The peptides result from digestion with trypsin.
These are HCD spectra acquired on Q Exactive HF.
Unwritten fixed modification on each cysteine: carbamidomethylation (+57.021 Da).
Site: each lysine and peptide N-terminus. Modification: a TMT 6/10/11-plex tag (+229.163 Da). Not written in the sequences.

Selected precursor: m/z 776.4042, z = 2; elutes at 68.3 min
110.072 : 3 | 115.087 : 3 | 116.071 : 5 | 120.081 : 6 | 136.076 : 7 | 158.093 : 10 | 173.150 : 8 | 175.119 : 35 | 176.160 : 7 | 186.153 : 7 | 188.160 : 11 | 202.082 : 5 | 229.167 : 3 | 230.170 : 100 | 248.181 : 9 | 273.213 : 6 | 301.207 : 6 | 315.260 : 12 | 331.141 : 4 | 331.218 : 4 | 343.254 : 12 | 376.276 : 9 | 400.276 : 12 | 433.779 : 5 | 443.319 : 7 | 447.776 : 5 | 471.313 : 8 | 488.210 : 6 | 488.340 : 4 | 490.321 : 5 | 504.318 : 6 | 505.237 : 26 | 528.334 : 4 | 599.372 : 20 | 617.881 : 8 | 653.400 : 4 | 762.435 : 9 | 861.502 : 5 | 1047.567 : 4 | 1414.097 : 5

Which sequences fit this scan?
LGAQYVADNSER
Est. probability: 0.99
Other contenders: -

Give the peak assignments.
immonium Y = 136.076, y1-NH3 = 158.093, y1 = 175.119, int NS = 202.082, tag ion = 230.170, a1 = 315.260, b1 = 343.254, b2 = 400.276, a3 = 443.319, b3 = 471.313, y4-NH3 = 488.210, y4 = 505.237, b4 = 599.372, b5 = 762.435, b6 = 861.502, b8 = 1047.567

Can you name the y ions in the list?
y1 and y4.

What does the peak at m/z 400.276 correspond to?
Ion: b2. m/z: 400.276. Corresponds to the first 2 residues (LG), charge 1+.

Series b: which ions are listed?
b1, b2, b3, b4, b5, b6 and b8.

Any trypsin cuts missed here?
No missed cleavages.